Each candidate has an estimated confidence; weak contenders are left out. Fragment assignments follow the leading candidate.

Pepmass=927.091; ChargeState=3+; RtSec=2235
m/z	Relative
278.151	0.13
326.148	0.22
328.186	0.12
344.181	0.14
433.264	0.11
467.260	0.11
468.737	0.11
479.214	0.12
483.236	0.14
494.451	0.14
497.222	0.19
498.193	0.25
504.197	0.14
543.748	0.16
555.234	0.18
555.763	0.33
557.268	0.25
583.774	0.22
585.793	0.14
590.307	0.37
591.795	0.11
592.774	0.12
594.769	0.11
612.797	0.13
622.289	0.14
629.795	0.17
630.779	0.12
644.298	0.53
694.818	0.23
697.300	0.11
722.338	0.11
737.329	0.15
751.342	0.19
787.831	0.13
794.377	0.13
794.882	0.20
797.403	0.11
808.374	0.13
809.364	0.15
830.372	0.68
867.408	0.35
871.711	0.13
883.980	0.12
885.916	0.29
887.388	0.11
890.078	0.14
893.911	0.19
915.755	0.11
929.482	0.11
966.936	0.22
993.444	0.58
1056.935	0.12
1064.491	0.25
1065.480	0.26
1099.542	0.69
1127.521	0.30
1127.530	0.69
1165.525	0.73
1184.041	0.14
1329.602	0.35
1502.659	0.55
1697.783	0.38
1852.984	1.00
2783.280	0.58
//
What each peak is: y5 (557.268); y6 +S (644.298); y7 +W (830.372); y8 +Y (993.444); y8^2 (497.222); y9 +A (1064.491); y10 +T (1165.525); b6 (590.307); b8 +YN (867.408); b10 +PY (1127.530); b11^2 +M (629.795); b12 +A (1329.602); b14^2 +GD (751.342); b17^2 +LTA (893.911); b22^2 (1184.041); b10-17^2 (555.763); b16-18 (1697.783); b18-17^2 (966.936); int. PGQHYN (697.300)
Possible sequences:
* IGPGQHYNPYMAGDLTAYWSGSHEK	very high
Modified residues: none; Elemental formula: C125H175N33O38S; Theoretical neutral mass: 2778.2496 Da; Intensity explained: 43%; Protein match: Cytochrome c1 (CCNA_00507, A0A0H3C704); Residues: 176-200; Precursor neutral mass: 2778.251 Da; Residues whose order the peaks leave open: I1-H6, Y7-N8, P9-Y10, G13-D14, G21-S22, H23-K25

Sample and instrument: This one is from Caulobacter vibrioides NA1000. Recorded for this sample: strain: NA1000; material: whole cells. Proteins were subjected to digestion with trypsin. MS/MS acquired on timsTOF Pro.